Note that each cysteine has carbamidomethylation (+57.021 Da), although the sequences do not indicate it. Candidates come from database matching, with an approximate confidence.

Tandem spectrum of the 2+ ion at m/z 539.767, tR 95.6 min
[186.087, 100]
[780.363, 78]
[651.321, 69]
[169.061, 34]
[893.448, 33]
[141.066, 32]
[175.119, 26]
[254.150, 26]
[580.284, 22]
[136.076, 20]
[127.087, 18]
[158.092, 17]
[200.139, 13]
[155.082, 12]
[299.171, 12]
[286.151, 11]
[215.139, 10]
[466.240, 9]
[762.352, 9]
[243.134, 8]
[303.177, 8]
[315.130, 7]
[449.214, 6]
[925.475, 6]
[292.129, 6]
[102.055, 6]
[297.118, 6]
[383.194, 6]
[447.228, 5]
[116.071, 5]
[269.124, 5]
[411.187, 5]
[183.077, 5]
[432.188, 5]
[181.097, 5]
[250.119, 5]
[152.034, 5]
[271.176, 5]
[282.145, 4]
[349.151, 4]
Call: ANIEANYQR
Confidence: 99%
Mods: none | Formula: C45H71N15O16 | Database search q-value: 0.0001 | From protein: BMA-IFB-1, isoform b (bma-ifb-1, A0A0J9XVJ6) | Organism: Brugia malayi
Peak identities: {"y1+": 175.12, "y2+": 303.18, "y3+": 466.24, "y4+": 580.28, "y5+": 651.32, "y6+": 780.36, "y7+": 893.45, "y7++": 447.23, "b2+": 186.09, "b3+": 299.17, "y2-NH3+": 286.15, "y3-NH3+": 449.21, "y6-H2O+": 762.35, "b2-NH3+": 169.06, "b3-NH3+": 282.15, "b4-NH3+": 411.19, "a2+": 158.09, "a3+": 271.18, "internal IE-CO": 215.14, "internal IE": 243.13, "internal YQ": 292.13, "internal EAN-H2O": 297.12, "internal EAN": 315.13, "internal ANY": 349.15, "immonium E": 102.06, "immonium Y": 136.08}

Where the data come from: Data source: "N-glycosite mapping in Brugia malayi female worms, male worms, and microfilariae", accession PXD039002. The material is from Brugia malayi. Experimental condition: material: whole worms; time: adult male; treatment: PNGase F deglycosylation in 18O water; extract: total tryptic peptides (no enrichment). Digested with trypsin. The instrument was Q Exactive.